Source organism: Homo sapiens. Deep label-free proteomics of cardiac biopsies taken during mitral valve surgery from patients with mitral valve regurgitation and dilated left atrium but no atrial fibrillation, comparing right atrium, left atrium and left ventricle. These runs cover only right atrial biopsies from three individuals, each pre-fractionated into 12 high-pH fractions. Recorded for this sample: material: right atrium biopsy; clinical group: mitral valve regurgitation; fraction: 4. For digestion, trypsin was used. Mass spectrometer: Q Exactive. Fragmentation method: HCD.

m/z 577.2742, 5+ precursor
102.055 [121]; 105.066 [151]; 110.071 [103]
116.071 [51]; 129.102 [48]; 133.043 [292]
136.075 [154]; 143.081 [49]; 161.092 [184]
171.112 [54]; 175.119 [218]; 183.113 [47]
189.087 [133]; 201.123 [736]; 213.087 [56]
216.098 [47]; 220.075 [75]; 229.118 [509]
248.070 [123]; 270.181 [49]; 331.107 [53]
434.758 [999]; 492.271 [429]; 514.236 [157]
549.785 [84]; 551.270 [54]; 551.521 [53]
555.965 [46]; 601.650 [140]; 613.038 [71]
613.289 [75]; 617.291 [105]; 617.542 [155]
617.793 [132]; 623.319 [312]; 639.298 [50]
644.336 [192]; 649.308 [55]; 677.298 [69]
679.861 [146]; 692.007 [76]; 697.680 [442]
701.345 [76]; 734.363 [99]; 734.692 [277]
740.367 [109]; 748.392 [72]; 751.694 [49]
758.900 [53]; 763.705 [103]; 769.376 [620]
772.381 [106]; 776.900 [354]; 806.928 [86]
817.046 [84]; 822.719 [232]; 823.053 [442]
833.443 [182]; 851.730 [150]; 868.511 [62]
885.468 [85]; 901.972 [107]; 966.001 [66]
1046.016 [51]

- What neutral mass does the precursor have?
  2881.335 Da. Working: subtract the proton mass 1.00728 from the m/z, then multiply by 5.

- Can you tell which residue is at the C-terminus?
  Arginine (R).

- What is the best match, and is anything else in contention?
  VETSC[Carbamidomethyl]SQC[Carbamidomethyl]GAHLGHIFDDGPRPTGKR (prob. 0.99)

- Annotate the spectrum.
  {"102.055": "immonium E", "110.071": "immonium H", "133.043": "immonium C(cam)", "161.092": "int TS-CO", "171.112": "int LG", "175.119": "y1", "189.087": "int TS", "201.123": "a2", "216.098": "int SQ", "220.075": "int SC[Carbamidomethyl]-CO", "229.118": "b2", "248.070": "int SC[Carbamidomethyl]", "434.758": "y8²⁺", "492.271": "y9²⁺", "549.785": "y10²⁺", "555.965": "y15³⁺", "601.650": "y16³⁺", "623.319": "y11²⁺", "644.336": "y18³⁺", "679.861": "y12²⁺", "697.680": "y19³⁺", "740.367": "y20³⁺", "748.392": "y13²⁺", "769.376": "y21³⁺", "776.900": "y14²⁺", "822.719": "y22³⁺", "823.053": "y22³⁺ M+1", "833.443": "y15²⁺", "851.730": "y23³⁺", "868.511": "y8", "901.972": "y16²⁺", "966.001": "y18²⁺", "1046.016": "y19²⁺"}